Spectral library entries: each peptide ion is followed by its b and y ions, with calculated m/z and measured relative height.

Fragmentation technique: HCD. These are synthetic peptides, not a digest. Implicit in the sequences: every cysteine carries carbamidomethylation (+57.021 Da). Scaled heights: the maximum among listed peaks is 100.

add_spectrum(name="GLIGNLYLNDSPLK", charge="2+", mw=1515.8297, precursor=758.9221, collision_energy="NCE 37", peaks=[(147.113,22,"y1"),(171.113,38,"b2"),(260.197,14,"y2"),(284.197,12,"b3"),(341.218,5,"b4"),(357.250,100,"y3"),(444.282,70,"y4"),(455.261,5,"b5"),(559.309,19,"y5"),(568.345,4,"b6"),(673.352,35,"y6"),(786.436,44,"y7"),(949.499,49,"y8"),(1062.583,14,"y9"),(1176.626,7,"y10"),(1233.647,25,"y11"),(1346.731,3,"y12")])

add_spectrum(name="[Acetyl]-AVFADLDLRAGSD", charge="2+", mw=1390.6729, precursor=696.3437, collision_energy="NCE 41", peaks=[(134.045,4,"y1"),(213.123,53,"b2"),(221.077,9,"y2"),(278.098,1,"y3"),(349.135,2,"y4"),(360.192,22,"b3"),(431.229,4,"b4"),(505.237,17,"y5"),(546.256,2,"b5"),(618.321,100,"y6"),(733.348,25,"y7"),(846.432,26,"y8"),(961.458,30,"y9"),(1032.496,26,"y10"),(1043.552,3,"b9"),(1179.564,8,"y11")])

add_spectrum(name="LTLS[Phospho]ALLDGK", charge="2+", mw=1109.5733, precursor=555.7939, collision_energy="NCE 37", peaks=[(147.113,39,"y1"),(204.134,100,"y2"),(215.139,58,"b2"),(319.161,79,"y3"),(432.245,71,"y4"),(545.329,40,"y5"),(616.366,30,"y6"),(783.365,18,"y7")])

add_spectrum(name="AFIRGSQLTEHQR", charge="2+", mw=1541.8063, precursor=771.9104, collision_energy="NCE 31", peaks=[(175.119,67,"y1"),(440.236,100,"y3"),(1055.523,67,"y9"),(1103.584,67,"b10")])

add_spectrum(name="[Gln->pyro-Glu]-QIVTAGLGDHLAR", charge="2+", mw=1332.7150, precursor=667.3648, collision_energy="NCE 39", peaks=[(175.119,18,"y1"),(225.123,4,"b2"),(246.156,10,"y2"),(324.192,14,"b3"),(334.677,6,"y6^2+"),(359.240,8,"y3"),(391.219,1,"y7^2+"),(419.730,3,"y8^2+"),(425.239,17,"b4"),(455.249,3,"y9^2+"),(496.299,100,"y4"),(553.298,4,"b6"),(611.326,12,"y5"),(668.347,37,"y6"),(781.432,11,"y7"),(838.453,31,"y8"),(909.490,17,"y9"),(1010.538,10,"y10")])

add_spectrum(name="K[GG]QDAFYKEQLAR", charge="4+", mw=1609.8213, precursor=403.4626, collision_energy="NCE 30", peaks=[(175.119,20,"y1"),(243.619,7,"b3^2+"),(246.156,19,"y2"),(352.194,2,"y8^3+"),(359.240,15,"y3"),(371.204,10,"b2"),(372.722,43,"y6^2+"),(454.253,65,"y7^2+"),(486.231,28,"b3"),(487.299,29,"y4"),(527.788,49,"y8^2+"),(557.268,9,"b4"),(563.306,17,"y9^2+"),(616.341,100,"y5"),(620.820,16,"y10^2+"),(744.436,58,"y6"),(907.500,26,"y7"),(1054.568,3,"y8")])